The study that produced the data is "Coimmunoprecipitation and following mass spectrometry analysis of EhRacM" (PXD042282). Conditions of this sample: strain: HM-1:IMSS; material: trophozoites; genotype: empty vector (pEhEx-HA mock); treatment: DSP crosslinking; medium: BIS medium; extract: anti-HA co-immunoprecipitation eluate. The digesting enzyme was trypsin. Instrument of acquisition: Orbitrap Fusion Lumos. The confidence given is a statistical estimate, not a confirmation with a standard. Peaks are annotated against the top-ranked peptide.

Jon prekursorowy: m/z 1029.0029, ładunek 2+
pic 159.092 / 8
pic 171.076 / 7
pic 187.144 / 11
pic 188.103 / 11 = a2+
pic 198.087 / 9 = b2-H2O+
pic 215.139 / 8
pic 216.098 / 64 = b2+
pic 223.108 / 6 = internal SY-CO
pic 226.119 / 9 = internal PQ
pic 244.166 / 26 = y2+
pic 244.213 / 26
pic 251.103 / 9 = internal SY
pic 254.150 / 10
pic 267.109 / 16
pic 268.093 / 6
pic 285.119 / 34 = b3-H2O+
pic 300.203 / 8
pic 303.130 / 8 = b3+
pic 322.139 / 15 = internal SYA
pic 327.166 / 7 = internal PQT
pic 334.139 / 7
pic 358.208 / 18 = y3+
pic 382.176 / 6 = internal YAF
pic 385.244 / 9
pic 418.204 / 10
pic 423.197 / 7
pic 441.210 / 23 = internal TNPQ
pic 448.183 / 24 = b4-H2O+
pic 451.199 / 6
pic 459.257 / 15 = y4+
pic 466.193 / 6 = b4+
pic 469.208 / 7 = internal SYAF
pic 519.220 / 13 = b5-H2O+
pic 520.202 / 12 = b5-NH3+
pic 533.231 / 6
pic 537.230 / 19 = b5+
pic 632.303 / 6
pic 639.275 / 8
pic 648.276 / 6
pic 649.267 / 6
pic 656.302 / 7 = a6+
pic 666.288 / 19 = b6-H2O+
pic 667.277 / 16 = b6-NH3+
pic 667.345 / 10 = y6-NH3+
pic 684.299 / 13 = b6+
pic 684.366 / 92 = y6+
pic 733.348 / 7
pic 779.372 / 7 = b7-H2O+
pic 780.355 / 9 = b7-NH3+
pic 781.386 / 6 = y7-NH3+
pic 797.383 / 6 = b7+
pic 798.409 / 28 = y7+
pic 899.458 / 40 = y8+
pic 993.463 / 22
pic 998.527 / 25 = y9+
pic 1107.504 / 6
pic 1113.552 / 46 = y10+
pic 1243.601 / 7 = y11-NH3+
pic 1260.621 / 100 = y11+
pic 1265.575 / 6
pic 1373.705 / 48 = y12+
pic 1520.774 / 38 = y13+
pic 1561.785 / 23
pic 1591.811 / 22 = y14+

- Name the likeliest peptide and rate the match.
  1) NTSYAFIFDVTNPQTNPK - 0.99